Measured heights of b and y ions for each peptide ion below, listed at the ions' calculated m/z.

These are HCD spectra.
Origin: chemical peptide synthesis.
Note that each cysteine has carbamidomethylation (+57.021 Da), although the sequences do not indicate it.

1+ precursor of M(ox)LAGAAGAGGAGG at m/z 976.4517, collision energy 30
(261.127 150) [b2]
(318.141 270) [y5]
(389.178 599) [y6]
(446.199 450) [y7]
(460.222 999) [b5]
(517.237 879) [y8]
(531.260 280) [b6]
(588.281 609) [b7]
(645.295 310) [y10]
(659.318 300) [b8]
(716.340 280) [b9]
(773.361 210) [b10]
(844.398 220) [b11]

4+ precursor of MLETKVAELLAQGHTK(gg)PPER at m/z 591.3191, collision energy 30
(175.119 80) [y1]
(245.132 260) [b2]
(401.214 40) [y3]
(489.759 120) [y7^2]
(498.267 490) [y4]
(508.278 70) [b9^2]
(518.270 230) [y8^2]
(582.299 220) [y9^2]
(600.339 170) [b11^2]
(617.818 999) [y10^2]
(630.018 230) [y16^3]
(663.701 220) [y17^3]
(664.368 170) [b12^2]
(674.360 709) [y11^2]
(702.385 90) [b6]
(706.715 609) [y18^3]
(730.902 270) [y12^2]
(740.405 160) [y5]
(744.410 949) [y19^3]
(773.423 70) [b7]
(795.423 230) [y13^2]
(830.942 649) [y14^2]
(841.453 190) [y6]
(880.476 450) [y15^2]
(902.465 170) [b8]
(944.524 100) [y16^2]
(978.512 110) [y7]
(1015.549 200) [b9]
(1035.533 100) [y8]

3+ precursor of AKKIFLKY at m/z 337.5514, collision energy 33
(182.081 529) [y1]
(200.139 290) [b2]
(221.163 20) [b4^2]
(310.176 999) [y2]
(328.234 120) [b3]
(342.210 20) [y5^2]
(406.257 40) [y6^2]
(423.260 240) [y3]
(441.318 110) [b4]
(470.305 50) [y7^2]
(570.329 150) [y4]
(588.387 60) [b5]
(683.413 80) [y5]
(701.471 20) [b6]
(811.508 50) [y6]

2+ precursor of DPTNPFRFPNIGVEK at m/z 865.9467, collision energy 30
(147.113 50) [y1]
(213.087 20) [b2]
(276.155 100) [y2]
(314.135 30) [b3]
(375.224 30) [y3]
(428.178 30) [b4]
(432.245 90) [y4]
(545.329 20) [y5]
(593.786 20) [b10^2]
(650.328 20) [b11^2]
(652.362 50) [y11^2]
(678.838 70) [b12^2]
(709.383 50) [y12^2]
(728.373 10) [b13^2]
(756.425 50) [y7]
(759.907 40) [y13^2]
(792.894 10) [b14^2]
(808.433 999) [y14^2]
(828.400 30) [b7]
(903.493 30) [y8]
(975.468 30) [b8]
(1059.595 10) [y9]
(1186.564 30) [b10]
(1299.648 30) [b11]
(1303.716 90) [y11]
(1356.670 30) [b12]
(1417.759 20) [y12]
(1455.738 40) [b13]
(1584.781 20) [b14]

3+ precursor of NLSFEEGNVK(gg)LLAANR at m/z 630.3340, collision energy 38
(175.119 210) [y1]
(228.134 350) [b2]
(289.162 130) [y2]
(315.166 60) [b3]
(360.199 270) [y3]
(431.236 769) [y4]
(450.275 30) [y7^2]
(499.809 30) [y8^2]
(544.320 909) [y5]
(657.404 999) [y6]
(899.542 689) [y7]
(998.611 210) [y8]
(1112.653 140) [y9]
(1169.675 310) [y10]
(1298.718 150) [y11]
(1427.760 80) [y12]

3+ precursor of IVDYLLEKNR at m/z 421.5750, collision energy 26
(175.119 30) [y1]
(213.160 100) [b2]
(289.162 50) [y2]
(328.187 10) [b3]
(330.195 50) [y5^2]
(386.737 190) [y6^2]
(417.257 140) [y3]
(468.269 310) [y7^2]
(491.250 40) [b4]
(525.783 999) [y8^2]
(546.299 310) [y4]
(575.317 769) [y9^2]
(604.334 10) [b5]
(659.383 470) [y5]
(772.468 210) [y6]
(935.531 50) [y7]
(1050.558 30) [y8]

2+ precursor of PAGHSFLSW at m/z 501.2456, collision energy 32
(205.097 999) [y1]
(292.129 909) [y2]
(299.143 200) [b6^2]
(355.685 140) [b7^2]
(363.178 160) [b4]
(399.201 170) [b8^2]
(450.210 160) [b5]
(597.278 360) [b6]
(710.362 500) [b7]
(797.394 420) [b8]
(904.431 50) [y8]

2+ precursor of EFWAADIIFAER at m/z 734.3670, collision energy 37
(175.119 470) [y1]
(277.118 250) [b2]
(304.162 90) [y2]
(375.199 180) [y3]
(463.198 110) [b3]
(522.267 420) [y4]
(534.235 110) [b4]
(605.272 20) [b5]
(635.351 539) [y5]
(748.435 829) [y6]
(863.462 669) [y7]
(934.499 999) [y8]
(1005.536 989) [y9]
(1191.616 300) [y10]

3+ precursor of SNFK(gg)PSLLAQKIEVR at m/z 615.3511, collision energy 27
(175.119 20) [y1]
(202.082 140) [b2]
(274.187 70) [y2]
(322.708 10) [y5^2]
(349.151 40) [b3]
(403.230 30) [y3]
(422.256 30) [y7^2]
(478.798 20) [y8^2]
(516.314 70) [y4]
(535.340 20) [y9^2]
(578.856 30) [y10^2]
(591.289 70) [b4]
(627.382 999) [y11^2]
(644.409 60) [y5]
(748.451 200) [y12^2]
(772.468 60) [y6]
(821.986 130) [y13^2]
(843.505 70) [y7]
(888.457 20) [b7]
(956.589 30) [y8]
(1253.758 50) [y11]